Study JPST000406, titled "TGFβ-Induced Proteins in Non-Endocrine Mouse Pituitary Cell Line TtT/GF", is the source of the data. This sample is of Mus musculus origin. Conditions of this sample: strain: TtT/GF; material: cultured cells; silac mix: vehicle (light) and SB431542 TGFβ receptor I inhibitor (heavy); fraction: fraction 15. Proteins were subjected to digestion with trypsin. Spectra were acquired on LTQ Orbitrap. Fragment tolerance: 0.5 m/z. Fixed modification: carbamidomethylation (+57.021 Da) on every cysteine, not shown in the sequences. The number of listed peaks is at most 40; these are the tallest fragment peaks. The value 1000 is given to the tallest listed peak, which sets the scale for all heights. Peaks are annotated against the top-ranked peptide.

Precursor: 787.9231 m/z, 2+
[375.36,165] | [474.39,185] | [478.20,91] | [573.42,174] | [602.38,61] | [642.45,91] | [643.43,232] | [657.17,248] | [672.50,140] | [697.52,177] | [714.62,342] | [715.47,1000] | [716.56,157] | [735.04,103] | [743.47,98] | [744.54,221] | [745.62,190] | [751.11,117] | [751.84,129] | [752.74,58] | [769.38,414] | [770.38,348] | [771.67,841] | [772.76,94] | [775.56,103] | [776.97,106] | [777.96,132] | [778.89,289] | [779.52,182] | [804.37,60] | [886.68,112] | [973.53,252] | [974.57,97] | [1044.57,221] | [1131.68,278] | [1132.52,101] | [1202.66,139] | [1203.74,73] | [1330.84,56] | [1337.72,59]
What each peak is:
| m/z | ion |
|---|---|
| 375.36 | y3 |
| 474.39 | y4 |
| 573.42 | y5 |
| 672.50 | y6 |
| 771.67 | y7 |
| 886.68 | y8 |
| 973.53 | y9 |
| 1044.57 | y10 |
| 1131.68 | y11 |
| 1202.66 | y12 |
| 1330.84 | y13 |
| 714.62 | y14 2+ |
| 602.38 | b6 |
| 804.37 | b8 |
| 1337.72 | b13 |
| 657.17 | y13-H2O 2+ |
| 778.89 | p-H2O 2+ |
| 772.76 | y7 13C |
| 974.57 | y9 13C |
| 1132.52 | y11 13C |
| 1203.74 | y12 13C |
Assignment: FPQASASDVVVVHGR(+6.02)
How sure: almost certain
PTMs: a heavy SILAC label on R15 | Theoretical neutral mass: 1573.8308 Da | Share of listed intensity explained: 50% | Cleavages seen: 13 of 14 | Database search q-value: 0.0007 | Source protein: 3-ketoacyl-CoA thiolase A, peroxisomal (Acaa1a, Q921H8) | Measured neutral mass: 1573.832 Da